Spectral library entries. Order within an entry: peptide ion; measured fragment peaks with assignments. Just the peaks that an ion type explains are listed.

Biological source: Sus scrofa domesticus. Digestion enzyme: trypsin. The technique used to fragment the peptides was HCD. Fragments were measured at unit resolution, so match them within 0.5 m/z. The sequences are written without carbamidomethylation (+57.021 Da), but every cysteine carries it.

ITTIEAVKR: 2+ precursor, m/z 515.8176
175.11: 31 y1
187.16: 79 a2
197.16: 21 b2-18
215.16: 46 b2
288.18: 20 a3
298.16: 41 b3-18
303.24: 8 y2
316.17: 8 b3
358.25: 24 y6^2
402.15: 28 y3
409.02: 66 y7^2
456.14: 7 y4-17
473.25: 42 y4
474.38: 17 y4 isotope
506.85: 23 precursor-18^2
585.41: 8 y5-17
602.36: 92 y5
715.47: 47 y6
816.47: 100 y7
917.51: 39 y8
Assignment confidence: 0.99